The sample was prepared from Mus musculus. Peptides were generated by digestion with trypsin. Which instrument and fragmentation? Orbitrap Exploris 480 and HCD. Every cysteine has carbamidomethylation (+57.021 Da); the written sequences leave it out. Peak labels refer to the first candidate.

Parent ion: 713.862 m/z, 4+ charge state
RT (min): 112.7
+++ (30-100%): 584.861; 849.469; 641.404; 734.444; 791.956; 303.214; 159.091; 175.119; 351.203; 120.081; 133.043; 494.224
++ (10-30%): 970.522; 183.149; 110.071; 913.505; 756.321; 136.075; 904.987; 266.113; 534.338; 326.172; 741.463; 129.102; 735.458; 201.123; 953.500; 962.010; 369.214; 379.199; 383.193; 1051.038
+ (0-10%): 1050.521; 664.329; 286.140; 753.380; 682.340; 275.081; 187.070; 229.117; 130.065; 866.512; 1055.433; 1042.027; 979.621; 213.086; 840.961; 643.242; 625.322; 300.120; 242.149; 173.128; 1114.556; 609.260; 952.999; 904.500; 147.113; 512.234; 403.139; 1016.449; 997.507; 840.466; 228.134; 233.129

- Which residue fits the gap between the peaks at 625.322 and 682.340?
  The spacing of 57.018 matches glycine (G), whose residue mass is 57.021.

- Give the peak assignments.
  175.119 y1, 303.214 y2, 741.463 y6, 534.338 y9++, 584.861 y10++, 641.404 y11++, 734.444 y12++, 791.956 y13++, 849.469 y14++, 913.505 y15++, 970.522 y16++, 1114.556 y19++, 187.070 b2, 512.234 b5, 625.322 b6, 682.340 b7, 753.380 b8, 840.466 y14-H2O++, 840.961 y14-NH3++, 904.500 y15-H2O++, 904.987 y15-NH3++, 962.010 y16-NH3++, 1042.027 y17-NH3++, 266.113 b3-H2O, 379.199 b4-H2O, 494.224 b5-H2O, 664.329 b7-H2O, 201.123 ID-CO internal, 229.117 ID internal, 242.149 LGA internal, 275.081 CN internal, 286.140 DLG internal, 326.172 PID internal, 383.193 GPID internal, 403.139 CNQ internal, 133.043 imm. C(cam), 159.091 imm. W

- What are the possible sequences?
  EGPIDLGACNQDDWITAVRPVIEKR (99%)

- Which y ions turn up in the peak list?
  y1, y2, y6, y9, y10, y11, y12, y13, y14, y15, y16 and y19.

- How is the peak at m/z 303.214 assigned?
  It is y2 at m/z 303.214: the last 2 residues (KR), charge 1+.